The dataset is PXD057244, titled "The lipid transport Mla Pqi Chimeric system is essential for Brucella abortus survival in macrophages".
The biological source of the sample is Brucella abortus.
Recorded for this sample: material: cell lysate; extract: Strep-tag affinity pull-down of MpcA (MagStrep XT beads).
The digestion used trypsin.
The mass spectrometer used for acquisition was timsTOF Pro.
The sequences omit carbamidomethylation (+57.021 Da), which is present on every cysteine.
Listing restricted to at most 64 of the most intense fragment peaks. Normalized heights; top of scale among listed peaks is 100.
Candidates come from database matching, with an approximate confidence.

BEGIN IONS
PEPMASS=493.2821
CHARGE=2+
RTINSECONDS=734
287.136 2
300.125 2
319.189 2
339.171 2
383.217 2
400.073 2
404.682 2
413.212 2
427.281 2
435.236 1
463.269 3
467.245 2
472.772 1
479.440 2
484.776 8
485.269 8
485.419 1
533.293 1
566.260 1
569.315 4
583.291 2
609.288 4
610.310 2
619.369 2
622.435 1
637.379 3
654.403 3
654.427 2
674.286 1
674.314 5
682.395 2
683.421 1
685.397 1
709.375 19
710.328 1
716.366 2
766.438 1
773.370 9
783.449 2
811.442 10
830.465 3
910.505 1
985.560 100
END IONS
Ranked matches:
1. RLNANLER (0.90)
PTMs: none
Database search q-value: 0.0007
Source protein: Sun, sun protein (sun, Q57B73)
Position in protein: 303-310
Observed mass: 984.550 Da
Order taken from the database: R1-L2, N3-N5
Interpreted peaks: 287.136 = y2-17 | 484.776 = parent-17^2+ | 569.315 = b5 | 654.403 = a6 | 682.395 = b6 | 716.366 = y6 | 783.449 = a7 | 811.442 = b7 | 985.560 = parent